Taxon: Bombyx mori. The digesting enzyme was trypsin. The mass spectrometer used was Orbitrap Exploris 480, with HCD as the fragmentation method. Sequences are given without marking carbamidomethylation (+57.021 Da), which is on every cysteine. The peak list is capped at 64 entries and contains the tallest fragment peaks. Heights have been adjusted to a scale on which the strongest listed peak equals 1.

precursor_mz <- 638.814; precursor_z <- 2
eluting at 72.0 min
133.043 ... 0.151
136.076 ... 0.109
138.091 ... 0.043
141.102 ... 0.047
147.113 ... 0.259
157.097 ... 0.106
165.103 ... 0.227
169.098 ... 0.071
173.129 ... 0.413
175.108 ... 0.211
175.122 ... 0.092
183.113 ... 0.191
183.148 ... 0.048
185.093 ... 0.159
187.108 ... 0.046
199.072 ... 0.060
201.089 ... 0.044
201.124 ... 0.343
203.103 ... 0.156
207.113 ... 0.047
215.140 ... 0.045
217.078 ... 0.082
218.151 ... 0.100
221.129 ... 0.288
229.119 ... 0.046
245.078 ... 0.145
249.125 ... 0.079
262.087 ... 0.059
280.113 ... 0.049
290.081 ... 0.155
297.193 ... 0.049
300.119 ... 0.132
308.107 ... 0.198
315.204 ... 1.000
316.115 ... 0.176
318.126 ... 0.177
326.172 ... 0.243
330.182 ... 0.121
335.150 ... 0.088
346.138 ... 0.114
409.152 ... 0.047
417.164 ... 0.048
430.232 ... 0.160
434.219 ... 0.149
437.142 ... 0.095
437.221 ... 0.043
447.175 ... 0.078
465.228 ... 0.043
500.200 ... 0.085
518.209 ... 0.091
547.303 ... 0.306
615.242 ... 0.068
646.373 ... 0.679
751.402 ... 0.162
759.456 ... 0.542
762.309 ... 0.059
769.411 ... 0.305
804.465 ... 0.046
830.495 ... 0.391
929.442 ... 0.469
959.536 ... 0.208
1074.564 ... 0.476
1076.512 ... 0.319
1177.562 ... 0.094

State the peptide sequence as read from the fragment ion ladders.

Precursor (2+) at m/z 638.814: neutral mass 1275.613 Da.

The y ions, taken from the C-terminus, build up from water plus a proton (19.018):
y1 147.113: +128.095 = K
y2 218.151: +71.038 = A
y3 315.204: +97.053 = P
y4 430.232: +115.028 = D
y(n) 769.411: +339.179 = unidentified residues
y(n) 929.442: +160.031 = C(+57.02)
y(n) 1076.512: +147.070 = F
y(n) 1177.562: +101.050 = T
Remainder from the last y ion to MH+: 99.06 = V

That gives VTFC{339.179}DPAK; these steps do not settle the rest.

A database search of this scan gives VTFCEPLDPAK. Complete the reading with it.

- EPL: calculated 339.179, observed 339.179
Its calculated mass is 1275.617 Da, and the precursor gives 1275.613.

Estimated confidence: firm
What each peak is:
147.113: y1
218.151: y2
315.204: y3
430.232: y4
769.411: y7
929.442: y8
465.228: y8^2+
1076.512: y9
1177.562: y10
201.124: b2
297.193: y3-18
751.402: y7-18
183.113: b2-18
330.182: b3-18
173.129: a2
326.172: internal PLD
409.152: internal TFC
133.043: immonium C(cam)
Another precursor seems to contribute: TTDEAIVLVCR, 2+, precursor 638.83. Ions: b2 203.103, y2 335.150, y3 434.219, b4 447.175, b5 518.209, y4 547.303, y5 646.373, y6 759.456, y7 830.495, y8 959.536, y9 1074.564